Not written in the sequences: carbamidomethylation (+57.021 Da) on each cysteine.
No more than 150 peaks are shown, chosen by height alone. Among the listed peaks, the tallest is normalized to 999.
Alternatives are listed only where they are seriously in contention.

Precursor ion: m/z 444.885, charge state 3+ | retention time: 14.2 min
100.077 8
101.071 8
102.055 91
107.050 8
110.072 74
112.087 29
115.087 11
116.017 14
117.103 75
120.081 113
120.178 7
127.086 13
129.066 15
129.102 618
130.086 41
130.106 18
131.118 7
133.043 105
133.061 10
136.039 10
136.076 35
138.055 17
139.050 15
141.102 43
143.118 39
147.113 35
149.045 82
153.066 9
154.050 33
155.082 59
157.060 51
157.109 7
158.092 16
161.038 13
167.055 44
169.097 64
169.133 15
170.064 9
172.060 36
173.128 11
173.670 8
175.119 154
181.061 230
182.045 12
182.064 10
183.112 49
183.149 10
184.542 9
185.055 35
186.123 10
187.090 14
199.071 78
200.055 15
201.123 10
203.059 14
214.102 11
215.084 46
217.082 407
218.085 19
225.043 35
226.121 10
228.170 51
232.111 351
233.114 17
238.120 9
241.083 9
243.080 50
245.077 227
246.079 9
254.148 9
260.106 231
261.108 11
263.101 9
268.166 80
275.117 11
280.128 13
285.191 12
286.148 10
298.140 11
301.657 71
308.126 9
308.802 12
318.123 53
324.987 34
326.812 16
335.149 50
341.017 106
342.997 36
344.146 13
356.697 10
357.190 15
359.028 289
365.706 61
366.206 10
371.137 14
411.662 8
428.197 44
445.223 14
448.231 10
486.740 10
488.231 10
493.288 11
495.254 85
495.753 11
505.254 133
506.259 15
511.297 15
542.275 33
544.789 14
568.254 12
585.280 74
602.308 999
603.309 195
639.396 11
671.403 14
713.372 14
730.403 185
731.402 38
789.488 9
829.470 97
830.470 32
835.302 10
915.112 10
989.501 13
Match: DEVCVKPGLCR
Reliability: 0.99
Alternatives: n/a
Elemental formula: C54H93N17O18S2 | Backbone bonds with an ion: 9 of 10 | Organism: Homo sapiens | Order not shown by the fragments: D1-E2
Matched peaks:
mz,ion
102.055,Imm-E
112.087,Imm-R-NH3
127.086,int(PG-CO)
133.043,Imm-C(cam)
155.082,int(PG)
157.109,y(1)-H2O
158.092,y(1)-NH3
175.119,y(1)
217.082,a(2)
218.085,a(2) isotope
228.170,int(VK)
232.111,int(VC-CO)
233.114,int(VC-CO) isotope
245.077,b(2)
246.079,b(2) isotope
260.106,int(VC)
261.108,int(VC) isotope
268.166,int(PGL)
301.657,y(5)²⁺
318.123,y(2)-NH3
335.149,y(2)
344.146,b(3)
357.190,y(6)-NH3²⁺
365.706,y(6)²⁺
366.206,y(6)²⁺ isotope
428.197,int(PGLC)
448.231,y(3)
486.740,y(8)-NH3²⁺
488.231,y(4)-NH3
495.254,y(8)²⁺
495.753,y(8)²⁺ isotope
505.254,y(4)
506.259,y(4) isotope
544.789,y(9)²⁺
585.280,y(5)-NH3
602.308,y(5)
603.309,y(5) isotope
713.372,y(6)-NH3
730.403,y(6)
731.402,y(6) isotope
829.470,y(7)
830.470,y(7) isotope
989.501,y(8)

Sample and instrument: Sample organism: Homo sapiens. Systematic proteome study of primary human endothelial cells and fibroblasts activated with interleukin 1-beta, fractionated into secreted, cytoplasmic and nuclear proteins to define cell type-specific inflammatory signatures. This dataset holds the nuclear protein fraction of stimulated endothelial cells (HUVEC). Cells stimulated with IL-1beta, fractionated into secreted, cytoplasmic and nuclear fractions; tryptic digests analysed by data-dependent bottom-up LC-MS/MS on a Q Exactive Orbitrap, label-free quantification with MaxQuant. The sample: strain: HUVEC (primary human umbilical vein endothelial cells); material: endothelial cells; treatment: interleukin 1-beta; extract: nuclear protein fraction; method: label-free DDA, Q Exactive. The sample was digested using trypsin. For these spectra the fragmentation method was HCD.